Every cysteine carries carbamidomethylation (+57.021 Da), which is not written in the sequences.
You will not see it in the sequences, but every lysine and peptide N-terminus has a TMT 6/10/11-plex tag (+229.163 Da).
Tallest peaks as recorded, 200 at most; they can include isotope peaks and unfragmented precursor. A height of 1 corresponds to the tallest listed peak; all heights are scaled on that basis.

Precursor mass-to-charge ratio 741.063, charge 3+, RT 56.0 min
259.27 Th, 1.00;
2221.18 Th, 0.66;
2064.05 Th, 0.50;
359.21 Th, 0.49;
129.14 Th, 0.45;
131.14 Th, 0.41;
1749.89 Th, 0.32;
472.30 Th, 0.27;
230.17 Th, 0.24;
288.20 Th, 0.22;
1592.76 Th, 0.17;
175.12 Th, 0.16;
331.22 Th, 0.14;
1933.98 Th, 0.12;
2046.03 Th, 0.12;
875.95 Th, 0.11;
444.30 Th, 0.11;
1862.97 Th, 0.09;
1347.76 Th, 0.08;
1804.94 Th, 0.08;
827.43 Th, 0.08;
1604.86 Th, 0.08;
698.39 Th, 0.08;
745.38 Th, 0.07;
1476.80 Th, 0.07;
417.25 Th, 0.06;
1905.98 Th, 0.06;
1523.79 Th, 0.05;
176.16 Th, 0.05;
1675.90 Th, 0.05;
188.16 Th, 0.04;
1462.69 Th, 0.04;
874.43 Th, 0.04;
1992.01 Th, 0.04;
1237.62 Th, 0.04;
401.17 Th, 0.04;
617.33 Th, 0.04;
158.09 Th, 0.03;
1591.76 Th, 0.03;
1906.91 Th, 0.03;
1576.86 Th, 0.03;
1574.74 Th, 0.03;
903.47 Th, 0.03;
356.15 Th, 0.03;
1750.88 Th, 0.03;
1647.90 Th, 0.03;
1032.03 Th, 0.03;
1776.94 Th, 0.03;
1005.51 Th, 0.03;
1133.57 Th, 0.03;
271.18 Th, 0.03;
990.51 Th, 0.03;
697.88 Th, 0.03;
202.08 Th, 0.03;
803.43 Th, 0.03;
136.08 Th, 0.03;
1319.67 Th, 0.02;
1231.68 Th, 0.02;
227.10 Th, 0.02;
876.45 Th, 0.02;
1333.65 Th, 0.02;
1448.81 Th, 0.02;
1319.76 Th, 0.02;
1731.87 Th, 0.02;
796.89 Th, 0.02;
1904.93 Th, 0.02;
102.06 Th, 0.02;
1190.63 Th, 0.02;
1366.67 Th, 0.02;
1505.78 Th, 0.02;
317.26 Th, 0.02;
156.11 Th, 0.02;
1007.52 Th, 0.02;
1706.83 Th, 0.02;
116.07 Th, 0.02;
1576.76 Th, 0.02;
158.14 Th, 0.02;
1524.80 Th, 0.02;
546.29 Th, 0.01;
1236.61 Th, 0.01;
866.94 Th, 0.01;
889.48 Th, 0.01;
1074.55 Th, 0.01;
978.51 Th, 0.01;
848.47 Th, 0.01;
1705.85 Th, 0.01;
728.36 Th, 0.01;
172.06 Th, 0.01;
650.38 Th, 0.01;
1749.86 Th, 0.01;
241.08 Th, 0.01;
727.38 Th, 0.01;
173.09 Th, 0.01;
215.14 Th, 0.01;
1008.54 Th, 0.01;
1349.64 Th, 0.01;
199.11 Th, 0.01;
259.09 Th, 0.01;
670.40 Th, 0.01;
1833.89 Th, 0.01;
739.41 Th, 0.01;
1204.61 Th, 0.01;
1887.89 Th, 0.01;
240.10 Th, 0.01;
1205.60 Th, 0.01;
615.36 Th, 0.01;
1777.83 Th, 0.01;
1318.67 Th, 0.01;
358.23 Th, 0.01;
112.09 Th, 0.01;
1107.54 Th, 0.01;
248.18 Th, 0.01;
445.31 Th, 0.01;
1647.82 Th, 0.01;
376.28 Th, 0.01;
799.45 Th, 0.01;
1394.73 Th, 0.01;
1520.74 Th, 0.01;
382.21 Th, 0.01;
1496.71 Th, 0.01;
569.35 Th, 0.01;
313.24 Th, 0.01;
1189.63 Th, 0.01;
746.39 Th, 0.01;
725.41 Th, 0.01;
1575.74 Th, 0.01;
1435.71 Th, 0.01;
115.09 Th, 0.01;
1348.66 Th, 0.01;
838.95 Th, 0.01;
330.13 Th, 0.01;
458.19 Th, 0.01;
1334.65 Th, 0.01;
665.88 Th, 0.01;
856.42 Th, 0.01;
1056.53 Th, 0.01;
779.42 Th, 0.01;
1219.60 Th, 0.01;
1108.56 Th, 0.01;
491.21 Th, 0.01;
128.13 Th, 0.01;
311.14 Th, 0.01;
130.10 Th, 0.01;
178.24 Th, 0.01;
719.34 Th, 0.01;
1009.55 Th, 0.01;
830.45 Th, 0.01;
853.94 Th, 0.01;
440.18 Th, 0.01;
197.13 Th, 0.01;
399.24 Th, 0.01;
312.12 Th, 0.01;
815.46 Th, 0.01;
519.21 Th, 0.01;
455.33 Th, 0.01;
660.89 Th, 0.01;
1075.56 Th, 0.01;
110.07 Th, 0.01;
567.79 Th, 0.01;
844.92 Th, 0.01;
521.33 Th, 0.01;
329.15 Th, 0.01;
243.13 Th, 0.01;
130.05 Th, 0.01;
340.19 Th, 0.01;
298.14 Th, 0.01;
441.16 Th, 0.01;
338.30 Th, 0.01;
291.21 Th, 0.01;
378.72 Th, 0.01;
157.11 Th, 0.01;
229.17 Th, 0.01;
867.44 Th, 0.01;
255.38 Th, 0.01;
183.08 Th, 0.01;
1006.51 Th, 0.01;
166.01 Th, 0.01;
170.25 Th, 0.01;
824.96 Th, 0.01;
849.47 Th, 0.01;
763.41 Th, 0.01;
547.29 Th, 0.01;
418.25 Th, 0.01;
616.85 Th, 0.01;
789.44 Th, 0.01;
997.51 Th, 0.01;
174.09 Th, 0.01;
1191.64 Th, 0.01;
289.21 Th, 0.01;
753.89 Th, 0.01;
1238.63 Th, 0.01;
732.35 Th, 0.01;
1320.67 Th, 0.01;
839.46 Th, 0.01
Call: EIPEEYKEQAEELR (confidence 99%)
Mods: only the fixed ones
Elemental formula: C92[13C]8H159N21[15N]2O33
Explained intensity: 62%
Protein: Elongation factor G (fusA, P80868)
Stretches of unproven order: none
Assigned peaks: imm E 102.06; imm R-NH3 112.09; reporter 128.13; reporter 129.14; reporter 131.14; imm Y 136.08; y1-H2O+ 157.11; y1-NH3+ 158.09; y1+ 175.12; internal PE-CO 199.11; internal EL-CO 215.14; internal PE 227.10; cleaved tag 230.17; internal EE-H2O 241.08; internal EL 243.13; internal EE 259.09; y2-NH3+ 271.18; y2+ 288.20; y2+ isotope 289.21; internal EQA-H2O 311.14; internal AEE-H2O 312.12; internal EQA 329.15; internal AEE 330.13; a1+ 331.22; internal IPE 340.19; internal PEE 356.15; b1+ 359.21; y3-H2O+ 399.24; y3+ 417.25; y3+ isotope 418.25; a2+ 444.30; a2+ isotope 445.31; internal EQAE 458.19; b2+ 472.30; internal PEEY 519.21; internal YK 521.33; y4+ 546.29; y4+ isotope 547.29; b3+ 569.35; internal KEQ 615.36; y5+ 617.33; internal EYK 650.38; a4+ 670.40; y9++ 697.88; b4+ 698.39; y6-H2O+ 727.38; y6-NH3+ 728.36; y6+ 745.38; y6+ isotope 746.39; y10-NH3++ 753.89; a5+ 799.45; b5+ 827.43; y7-H2O+ 856.42; y12-NH3++ 866.94; y12-NH3++ isotope 867.44; y7+ 874.43; b6+ 990.51; internal PEEYKE 1005.51; internal PEEYKE isotope 1006.51; y8+ 1231.68; a7+ 1319.76; b7+ 1347.76; a8+ 1448.81; b8+ 1476.80; y10-H2O+ 1505.78; y10+ 1523.79; y10+ isotope 1524.80; a9+ 1576.86; b9+ 1604.86; a10+ 1647.90; b10+ 1675.90; y12-H2O+ 1731.87; y12+ 1749.89; y12+ isotope 1750.88; a11+ 1776.94; b11+ 1804.94; y13+ 1862.97; a12+ 1905.98; b12+ 1933.98; precursor+ 2221.18

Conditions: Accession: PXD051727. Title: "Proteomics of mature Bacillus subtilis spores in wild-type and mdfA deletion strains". The sample was prepared from Bacillus subtilis PY79. The proteins had been digested by trypsin. For these measurements the instrument was Orbitrap Fusion.